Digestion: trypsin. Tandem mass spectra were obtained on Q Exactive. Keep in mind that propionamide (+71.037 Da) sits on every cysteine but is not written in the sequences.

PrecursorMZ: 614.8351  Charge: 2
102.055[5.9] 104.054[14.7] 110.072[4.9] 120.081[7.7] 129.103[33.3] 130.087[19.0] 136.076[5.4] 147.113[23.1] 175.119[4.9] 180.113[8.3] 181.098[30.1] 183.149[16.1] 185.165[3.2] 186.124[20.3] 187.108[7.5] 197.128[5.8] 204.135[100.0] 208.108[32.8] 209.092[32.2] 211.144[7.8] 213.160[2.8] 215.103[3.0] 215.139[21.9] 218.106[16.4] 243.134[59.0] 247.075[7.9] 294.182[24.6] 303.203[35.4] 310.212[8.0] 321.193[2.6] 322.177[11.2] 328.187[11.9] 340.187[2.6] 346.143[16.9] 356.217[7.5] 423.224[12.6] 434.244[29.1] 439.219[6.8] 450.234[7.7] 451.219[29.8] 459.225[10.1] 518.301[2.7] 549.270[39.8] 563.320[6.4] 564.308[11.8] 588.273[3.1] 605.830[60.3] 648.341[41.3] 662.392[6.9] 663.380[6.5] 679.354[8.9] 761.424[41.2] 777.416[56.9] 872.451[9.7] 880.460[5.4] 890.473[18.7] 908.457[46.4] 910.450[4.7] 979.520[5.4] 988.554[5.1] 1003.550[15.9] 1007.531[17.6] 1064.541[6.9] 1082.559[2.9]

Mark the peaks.
imm(E)	102.06
imm(M)	104.05
y1-H2O+	129.10
y1-NH3+	130.09
y1+	147.11
int. PL-CO	183.15
int. LV-CO	185.17
y2-H2O+	186.12
y2-NH3+	187.11
y2+	204.14
b2-H2O+	208.11
b2-NH3+	209.09
int. PL	211.14
int. LV	213.16
int. VD	215.10
int. LE-CO	215.14
int. LE	243.13
int. DM	247.08
y3+	303.20
b3-H2O+	321.19
b3-NH3+	322.18
int. LVD	328.19
int. PLE	340.19
int. VDM	346.14
int. LEL	356.22
y4+	434.24
b4-H2O+	450.23
b4-NH3+	451.22
int. LVDM	459.23
y5+	549.27
b5-H2O+	563.32
b5-NH3+	564.31
parent-H2O++	605.83
y6+	648.34
b6-H2O+	662.39
y7+	761.42
b7-H2O+	777.42
y8-H2O+	872.45
y8+	890.47
b8-H2O+	908.46
y9+	1003.55
b9-H2O+	1007.53
b10-H2O+	1064.54
b10+	1082.56

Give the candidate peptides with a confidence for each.
1. QPLELVDMVGK - 99%